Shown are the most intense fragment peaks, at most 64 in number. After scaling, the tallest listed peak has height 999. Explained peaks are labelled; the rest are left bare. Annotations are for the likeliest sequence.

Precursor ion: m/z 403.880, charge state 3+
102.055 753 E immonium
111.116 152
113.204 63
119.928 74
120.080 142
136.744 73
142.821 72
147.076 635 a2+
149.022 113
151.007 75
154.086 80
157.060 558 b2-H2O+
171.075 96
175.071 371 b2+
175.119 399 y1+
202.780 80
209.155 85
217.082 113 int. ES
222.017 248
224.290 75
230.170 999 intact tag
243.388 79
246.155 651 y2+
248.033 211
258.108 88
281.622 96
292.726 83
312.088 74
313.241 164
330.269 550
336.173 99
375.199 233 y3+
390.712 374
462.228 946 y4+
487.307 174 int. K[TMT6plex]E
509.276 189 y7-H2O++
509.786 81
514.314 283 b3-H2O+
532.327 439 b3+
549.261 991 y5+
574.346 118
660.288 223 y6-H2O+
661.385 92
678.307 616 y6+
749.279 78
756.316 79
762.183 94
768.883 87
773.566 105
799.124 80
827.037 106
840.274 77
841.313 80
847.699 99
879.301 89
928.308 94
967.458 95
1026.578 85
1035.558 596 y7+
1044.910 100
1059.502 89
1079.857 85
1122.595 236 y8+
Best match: SSK[TMT6plex]ESSEAR (firm, 99%)
Modifications: a TMT 6/10/11-plex tag on K3 | Calculated monoisotopic mass: 1208.6200 Da | Explained intensity: 65% | Cleavages seen: 8 of 8 | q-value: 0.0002 | Organism: Mus musculus | Residues whose order the peaks leave open: none

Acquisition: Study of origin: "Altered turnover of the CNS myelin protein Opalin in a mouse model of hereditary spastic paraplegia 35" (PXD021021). The biological material was derived from Mus musculus. Sample conditions: material: brain myelin; mixed conditions: wild type and FA2H knockout at 6, 13 and 17 months. The digestion used trypsin. MS/MS acquired on LTQ Orbitrap Velos. Note that fragments of known charge are reported as if singly charged.